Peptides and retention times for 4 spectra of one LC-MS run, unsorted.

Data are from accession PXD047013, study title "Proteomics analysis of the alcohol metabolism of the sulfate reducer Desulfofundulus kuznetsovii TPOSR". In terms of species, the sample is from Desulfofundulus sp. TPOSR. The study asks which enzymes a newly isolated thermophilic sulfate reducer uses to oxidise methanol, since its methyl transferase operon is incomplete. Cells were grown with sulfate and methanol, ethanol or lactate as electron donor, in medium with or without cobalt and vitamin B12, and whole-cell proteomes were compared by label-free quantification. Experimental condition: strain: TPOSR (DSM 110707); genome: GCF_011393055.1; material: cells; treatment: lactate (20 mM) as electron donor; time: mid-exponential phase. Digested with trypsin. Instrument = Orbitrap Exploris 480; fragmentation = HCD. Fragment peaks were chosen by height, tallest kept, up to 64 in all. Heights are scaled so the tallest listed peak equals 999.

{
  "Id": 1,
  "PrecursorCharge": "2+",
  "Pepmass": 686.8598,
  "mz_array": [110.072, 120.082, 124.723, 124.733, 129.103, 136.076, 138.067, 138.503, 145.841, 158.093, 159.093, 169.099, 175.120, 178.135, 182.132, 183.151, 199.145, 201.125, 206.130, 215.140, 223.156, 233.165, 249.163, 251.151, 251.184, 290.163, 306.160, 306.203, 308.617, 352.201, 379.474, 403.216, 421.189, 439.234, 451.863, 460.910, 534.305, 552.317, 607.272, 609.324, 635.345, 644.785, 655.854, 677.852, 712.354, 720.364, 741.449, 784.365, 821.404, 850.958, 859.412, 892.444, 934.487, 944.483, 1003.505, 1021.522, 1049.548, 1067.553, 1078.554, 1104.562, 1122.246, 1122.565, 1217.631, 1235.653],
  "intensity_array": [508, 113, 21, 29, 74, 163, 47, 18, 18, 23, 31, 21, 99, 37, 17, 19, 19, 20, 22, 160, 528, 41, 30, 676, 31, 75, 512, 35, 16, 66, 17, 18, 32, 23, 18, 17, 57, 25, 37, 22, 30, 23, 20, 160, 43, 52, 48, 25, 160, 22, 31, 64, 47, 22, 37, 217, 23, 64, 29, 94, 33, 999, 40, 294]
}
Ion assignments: 110.072 is imm(H); 158.093 is y(1)-NH3+; 159.093 is imm(W); 175.120 is y(1)+; 201.125 is int SI; 215.140 is int LT; 223.156 is a(2)+; 251.151 is b(2)+; 306.160 is y(2)+; 352.201 is b(3)+; 421.189 is y(3)+; 439.234 is b(4)+; 534.305 is b(5)-H2O+; 552.317 is b(5)+; 607.272 is y(4)+; 609.324 is y(10)-H2O++; 677.852 is p-H2O++; 821.404 is y(6)+; 934.487 is y(7)+; 1003.505 is y(8)-H2O+; 1021.522 is y(8)+; 1049.548 is b(9)-H2O+; 1067.553 is b(9)+; 1104.562 is y(9)-H2O+; 1122.565 is y(9)+; 1217.631 is y(10)-H2O+; 1235.653 is y(10)+
Interpretation: HLTSITLWDMR (prob. 0.99)
Recorded at 32.7 min

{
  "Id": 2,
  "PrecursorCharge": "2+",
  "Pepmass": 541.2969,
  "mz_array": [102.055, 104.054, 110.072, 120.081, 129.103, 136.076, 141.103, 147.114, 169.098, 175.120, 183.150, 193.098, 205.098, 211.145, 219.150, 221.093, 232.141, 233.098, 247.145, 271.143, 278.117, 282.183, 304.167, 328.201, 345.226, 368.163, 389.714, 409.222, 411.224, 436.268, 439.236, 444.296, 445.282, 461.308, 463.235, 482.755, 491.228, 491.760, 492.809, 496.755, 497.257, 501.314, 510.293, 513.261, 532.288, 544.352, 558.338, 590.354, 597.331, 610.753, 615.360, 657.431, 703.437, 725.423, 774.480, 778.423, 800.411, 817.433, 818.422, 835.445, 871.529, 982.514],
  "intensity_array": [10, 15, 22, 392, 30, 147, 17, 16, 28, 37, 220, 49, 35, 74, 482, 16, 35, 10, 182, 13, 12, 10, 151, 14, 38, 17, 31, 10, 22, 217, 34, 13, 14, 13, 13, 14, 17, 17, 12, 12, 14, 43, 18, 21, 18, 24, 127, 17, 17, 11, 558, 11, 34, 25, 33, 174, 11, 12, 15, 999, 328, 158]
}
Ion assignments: 120.081 is imm(F); 136.076 is imm(Y); 175.120 is y(1)+; 193.098 is int GY-CO; 205.098 is int FG; 219.150 is a(2)+; 221.093 is int GY; 232.141 is y(2)+; 247.145 is b(2)+; 271.143 is int GGGV; 304.167 is b(3)+; 328.201 is y(3)-NH3+; 345.226 is y(3)+; 368.163 is int FGY; 389.714 is y(8)++; 444.296 is y(4)+; 491.760 is y(10)++; 501.314 is y(5)+; 532.288 is p-H2O++; 558.338 is y(6)+; 615.360 is y(7)+; 778.423 is y(8)+; 818.422 is y(9)-NH3+; 835.445 is y(9)+; 982.514 is y(10)+
Interpretation: VFGYGGGVIGR (prob. 0.99)
Recorded at 27.9 min

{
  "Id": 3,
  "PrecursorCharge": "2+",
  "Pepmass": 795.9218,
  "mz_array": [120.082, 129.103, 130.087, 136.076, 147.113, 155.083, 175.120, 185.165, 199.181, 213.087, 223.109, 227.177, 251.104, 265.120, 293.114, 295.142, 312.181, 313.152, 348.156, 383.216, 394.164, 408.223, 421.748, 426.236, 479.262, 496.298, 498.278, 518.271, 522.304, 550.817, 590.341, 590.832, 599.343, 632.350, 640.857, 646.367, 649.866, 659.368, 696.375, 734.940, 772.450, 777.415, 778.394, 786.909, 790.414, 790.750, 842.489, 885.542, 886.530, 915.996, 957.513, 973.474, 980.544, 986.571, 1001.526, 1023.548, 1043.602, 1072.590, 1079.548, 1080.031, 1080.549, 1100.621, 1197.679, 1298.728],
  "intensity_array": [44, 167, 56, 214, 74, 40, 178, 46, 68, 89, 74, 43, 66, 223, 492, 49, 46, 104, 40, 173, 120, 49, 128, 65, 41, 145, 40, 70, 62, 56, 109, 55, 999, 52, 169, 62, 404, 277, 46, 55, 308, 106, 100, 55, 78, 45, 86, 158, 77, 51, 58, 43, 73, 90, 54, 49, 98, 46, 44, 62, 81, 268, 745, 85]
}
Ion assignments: 136.076 is imm(Y); 155.083 is int PG; 175.120 is y(1)+; 199.181 is int IL-CO; 227.177 is int IL; 265.120 is a(2)+; 293.114 is b(2)+; 312.181 is y(2)+; 313.152 is int TPGG; 383.216 is y(3)+; 394.164 is b(3)+; 426.236 is int PGGTI; 496.298 is y(4)+; 522.304 is y(9)++; 550.817 is y(10)++; 590.341 is y(11)-H2O++; 590.832 is y(11)-NH3++; 599.343 is y(11)++; 640.857 is y(12)-H2O++; 649.866 is y(12)++; 659.368 is y(5)+; 772.450 is y(6)+; 786.909 is p-H2O++; 885.542 is y(7)+; 986.571 is y(8)+; 1043.602 is y(9)+; 1100.621 is y(10)+; 1197.679 is y(11)+; 1298.728 is y(12)+
Interpretation: YETPGGTILYLAHR (prob. 0.99)
Recorded at 31.8 min

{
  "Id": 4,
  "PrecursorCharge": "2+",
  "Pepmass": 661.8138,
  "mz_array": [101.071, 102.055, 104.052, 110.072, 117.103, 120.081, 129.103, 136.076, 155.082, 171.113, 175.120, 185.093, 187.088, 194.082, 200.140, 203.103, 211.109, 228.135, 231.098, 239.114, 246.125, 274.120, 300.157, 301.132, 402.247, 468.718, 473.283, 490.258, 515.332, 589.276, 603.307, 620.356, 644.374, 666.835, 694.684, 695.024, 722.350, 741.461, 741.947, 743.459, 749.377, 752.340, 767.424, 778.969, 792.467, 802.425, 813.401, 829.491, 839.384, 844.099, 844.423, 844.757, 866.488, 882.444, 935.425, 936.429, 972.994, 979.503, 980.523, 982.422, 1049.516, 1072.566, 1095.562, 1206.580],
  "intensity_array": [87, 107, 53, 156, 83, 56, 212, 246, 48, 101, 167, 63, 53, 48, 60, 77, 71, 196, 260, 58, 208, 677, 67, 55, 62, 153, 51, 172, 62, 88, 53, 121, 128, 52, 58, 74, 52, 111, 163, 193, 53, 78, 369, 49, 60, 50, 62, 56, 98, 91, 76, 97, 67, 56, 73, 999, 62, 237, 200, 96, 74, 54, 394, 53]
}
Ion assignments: 102.055 is imm(E); 104.052 is imm(M); 136.076 is imm(Y); 175.120 is y(1)+; 246.125 is a(2)+; 274.120 is b(2)+; 468.718 is y(8)++; 589.276 is y(5)+; 752.340 is y(6)+; 839.384 is y(7)+; 936.429 is y(8)+; 1049.516 is y(9)+
Interpretation: SWIPSYGPEMR (prob. 0.99)
Recorded at 31.7 min